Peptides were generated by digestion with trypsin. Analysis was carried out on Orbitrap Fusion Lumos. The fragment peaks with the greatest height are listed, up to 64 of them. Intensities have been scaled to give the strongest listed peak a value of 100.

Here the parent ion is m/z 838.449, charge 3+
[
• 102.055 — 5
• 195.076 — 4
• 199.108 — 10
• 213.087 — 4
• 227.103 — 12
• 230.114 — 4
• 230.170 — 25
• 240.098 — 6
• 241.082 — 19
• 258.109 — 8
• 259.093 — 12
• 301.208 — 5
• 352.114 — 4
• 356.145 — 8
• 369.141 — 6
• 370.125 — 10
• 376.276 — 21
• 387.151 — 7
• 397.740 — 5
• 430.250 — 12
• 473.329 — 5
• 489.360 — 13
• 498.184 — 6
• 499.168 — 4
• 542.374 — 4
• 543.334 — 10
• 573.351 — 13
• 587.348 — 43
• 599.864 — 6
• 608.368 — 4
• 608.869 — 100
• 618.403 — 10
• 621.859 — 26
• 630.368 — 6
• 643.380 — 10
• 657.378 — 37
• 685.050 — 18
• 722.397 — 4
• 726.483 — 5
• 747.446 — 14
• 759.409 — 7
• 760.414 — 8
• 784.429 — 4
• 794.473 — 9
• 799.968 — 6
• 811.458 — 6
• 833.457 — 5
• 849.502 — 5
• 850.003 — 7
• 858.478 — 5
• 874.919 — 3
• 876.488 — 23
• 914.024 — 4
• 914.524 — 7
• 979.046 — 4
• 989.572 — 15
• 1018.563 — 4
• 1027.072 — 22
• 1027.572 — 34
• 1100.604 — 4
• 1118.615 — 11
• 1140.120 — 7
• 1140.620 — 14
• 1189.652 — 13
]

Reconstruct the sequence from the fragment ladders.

The precursor, m/z 838.449 with charge state 3+, has neutral mass 2512.325 Da.

We read the y series from the C-terminus, starting from water plus a proton (19.018):
y1 376.276: +357.258 = K(+229.16)
y2 489.360: +113.084 = L/I
y3 618.403: +129.043 = E
y4 747.446: +129.043 = E
y5 876.488: +129.042 = E
y6 989.572: +113.084 = L/I
y7 1118.615: +129.043 = E
y8 1189.652: +71.037 = A
End of the y ladder to MH+: 1323.68 = a gap, not read here

b ladder (N-terminus first), start = proton (1.007):
b1 301.208: +300.201 = A with the terminal +229.16
b2 430.250: +129.042 = E
b3 543.334: +113.084 = L/I
b4 630.368: +87.034 = S
b5 759.409: +129.041 = E

b 759.409 plus y 1189.652 differs from the neutral mass plus two protons by 565.28 = a gap, not read here

Partial sequence: [TMT6plex]-AELSE<gap 565.28>AELEEELK[TMT6plex]. L = Leu or Ile.

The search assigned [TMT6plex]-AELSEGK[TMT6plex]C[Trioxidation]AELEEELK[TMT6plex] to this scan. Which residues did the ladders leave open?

- GK[TMT6plex]C[Trioxidation]: calculated 565.273, observed 565.28
The peptide's calculated mass is 2512.319 Da.

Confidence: good, 90%
Fragment annotation: immonium E 102.06, whole tag 230.17, b1 301.21, y1 376.28, b2 430.25, y2 489.36, b3 543.33, b7++ 587.35, y3 618.40, b4 630.37, y4 747.45, b5 759.41, y5-H2O 858.48, y5 876.49, y6 989.57, y7-H2O 1100.60, y7 1118.62, y8 1189.65